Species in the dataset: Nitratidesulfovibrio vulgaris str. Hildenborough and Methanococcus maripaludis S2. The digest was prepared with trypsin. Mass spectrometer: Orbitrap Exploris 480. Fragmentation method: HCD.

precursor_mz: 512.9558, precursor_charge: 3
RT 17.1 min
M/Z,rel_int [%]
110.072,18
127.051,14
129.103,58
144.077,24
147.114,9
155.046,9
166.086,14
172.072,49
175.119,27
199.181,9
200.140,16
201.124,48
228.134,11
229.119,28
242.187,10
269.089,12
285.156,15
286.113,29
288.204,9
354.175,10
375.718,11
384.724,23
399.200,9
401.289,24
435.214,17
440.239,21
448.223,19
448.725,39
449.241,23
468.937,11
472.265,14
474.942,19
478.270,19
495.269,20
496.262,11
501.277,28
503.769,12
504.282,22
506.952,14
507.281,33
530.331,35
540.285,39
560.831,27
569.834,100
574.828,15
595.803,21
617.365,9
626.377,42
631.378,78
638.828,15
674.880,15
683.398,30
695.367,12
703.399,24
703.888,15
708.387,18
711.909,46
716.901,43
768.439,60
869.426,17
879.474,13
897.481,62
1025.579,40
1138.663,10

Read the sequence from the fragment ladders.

The precursor ion at m/z 512.9558 carries charge 3+, so its neutral mass is 1535.846 Da.

Series: y; read from: C-terminus; start: water plus a proton (19.018):
y1 175.119: +156.101 = R
y2 288.204: +113.085 = L/I
y3 401.289: +113.085 = L/I
y4 530.331: +129.042 = E
y5 631.378: +101.047 = T
y6 768.439: +137.061 = H
y7 897.481: +129.042 = E
y8 1025.579: +128.098 = K
y9 1138.663: +113.084 = L/I
MH+ minus the last y ion: 398.19 = a gap (residues unknown)

b fragments, read from the N-terminus, starting with one proton (1.007):
b2 172.072: +171.065 = maybe G + N; order not shown
b3 286.113: +114.041 = N
b4 399.200: +113.087 = L/I

Together the steps give [171.065 Da]NLLKEHTELLR, with each open stretch written as its mass. Each L may be isoleucine.

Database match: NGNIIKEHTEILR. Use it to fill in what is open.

NG weighs 171.064, for the gap of 171.065.
Calculated mass 1535.842 Da; observed 1535.846 Da.

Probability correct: 99%
Fragment assignments:
- 110.072: Imm-H
- 144.077: a2
- 155.046: b2-NH3
- 172.072: b2
- 175.119: y1
- 200.140: NI-CO internal
- 228.134: NI internal
- 242.187: IK internal
- 269.089: b3-NH3
- 285.156: GNI internal
- 286.113: b3
- 288.204: y2
- 375.718: y6-H2O(2+)
- 384.724: y6(2+)
- 399.200: b4
- 401.289: y3
- 440.239: y7-H2O(2+)
- 449.241: y7(2+)
- 474.942: y12(3+)
- 495.269: b9-H2O(2+)
- 504.282: y8-H2O(2+)
- 506.952: parent-H2O(3+)
- 507.281: parent-NH3(3+)
- 530.331: y4
- 560.831: y9-H2O(2+)
- 569.834: y9(2+)
- 617.365: y10-H2O(2+)
- 626.377: y10(2+)
- 631.378: y5
- 674.880: y11-NH3(2+)
- 683.398: y11(2+)
- 703.399: y12-NH3(2+)
- 711.909: y12(2+)
- 768.439: y6
- 879.474: y7-H2O
- 897.481: y7
- 1025.579: y8
- 1138.663: y9